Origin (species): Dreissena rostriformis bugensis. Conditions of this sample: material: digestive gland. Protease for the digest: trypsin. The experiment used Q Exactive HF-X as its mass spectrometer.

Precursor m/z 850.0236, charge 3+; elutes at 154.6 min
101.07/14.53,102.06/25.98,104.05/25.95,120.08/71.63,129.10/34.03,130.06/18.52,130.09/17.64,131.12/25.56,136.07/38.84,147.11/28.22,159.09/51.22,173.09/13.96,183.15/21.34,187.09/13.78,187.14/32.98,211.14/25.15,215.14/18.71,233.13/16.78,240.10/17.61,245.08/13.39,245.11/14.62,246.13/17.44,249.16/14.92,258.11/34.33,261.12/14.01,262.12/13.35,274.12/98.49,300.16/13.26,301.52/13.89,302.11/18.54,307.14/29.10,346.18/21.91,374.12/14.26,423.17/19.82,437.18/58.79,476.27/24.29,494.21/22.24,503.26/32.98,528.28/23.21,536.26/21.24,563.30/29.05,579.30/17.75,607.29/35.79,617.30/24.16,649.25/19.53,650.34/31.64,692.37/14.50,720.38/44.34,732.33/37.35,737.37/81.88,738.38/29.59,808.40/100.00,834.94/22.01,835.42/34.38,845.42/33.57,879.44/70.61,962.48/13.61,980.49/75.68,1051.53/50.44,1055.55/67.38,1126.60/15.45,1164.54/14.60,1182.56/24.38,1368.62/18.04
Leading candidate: DWDEEMDGEWEAPLIDNPVC(+57.02)K (0.90)
PTMs: carbamidomethylation on C20 | Formula: C110H158N26O40S2 | Mass error: -3.2 ppm | Intensity explained: 30% | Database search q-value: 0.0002 | Neutral mass: 2547.049 Da | Stretches of unproven order: D1-W2, D3-E11, P13-L14, P18-V19
Marked peaks:
101.07/14.53 [unknown],102.06/25.98 [imm(E)],104.05/25.95 [imm(M)],120.08/71.63 [unknown],129.10/34.03 [y1-18],130.06/18.52 [unknown],130.09/17.64 [y1-17],131.12/25.56 [unknown],136.07/38.84 [unknown],147.11/28.22 [y1],159.09/51.22 [imm(W)],173.09/13.96 [unknown],183.15/21.34 [unknown],187.09/13.78 [unknown],187.14/32.98 [unknown],211.14/25.15 [unknown],215.14/18.71 [unknown],233.13/16.78 [unknown],240.10/17.61 [unknown],245.08/13.39 [unknown],245.11/14.62 [unknown],246.13/17.44 [unknown],249.16/14.92 [unknown],258.11/34.33 [unknown],261.12/14.01 [unknown],262.12/13.35 [unknown],274.12/98.49 [a2],300.16/13.26 [unknown],301.52/13.89 [unknown],302.11/18.54 [b2],307.14/29.10 [y2],346.18/21.91 [unknown],374.12/14.26 [internal DEE],423.17/19.82 [unknown],437.18/58.79 [unknown],476.27/24.29 [unknown],494.21/22.24 [unknown],503.26/32.98 [y4],528.28/23.21 [y9^2+],536.26/21.24 [unknown],563.30/29.05 [unknown],579.30/17.75 [unknown],607.29/35.79 [unknown],617.30/24.16 [y5],649.25/19.53 [unknown],650.34/31.64 [unknown],692.37/14.50 [unknown],720.38/44.34 [unknown],732.33/37.35 [y6],737.37/81.88 [unknown],738.38/29.59 [unknown],808.40/100.00 [unknown],834.94/22.01 [unknown],835.42/34.38 [unknown],845.42/33.57 [y7],879.44/70.61 [unknown],962.48/13.61 [unknown],980.49/75.68 [unknown],1051.53/50.44 [unknown],1055.55/67.38 [y9],1126.60/15.45 [y10],1164.54/14.60 [unknown],1182.56/24.38 [unknown],1368.62/18.04 [unknown]
Probably mixed in: LC(+57.02)YVALDFEQEMATAASSSSLEK, charge 3, m/z 850.73; its peaks: 437.18 b3, 476.27 y4, 536.26 b4, 563.30 y5, 607.29 b5, 650.34 y6, 720.38 b6, 737.37 y7, 808.40 y8, 879.44 y9, 980.49 y10, 1051.53 y11, 1182.56 y12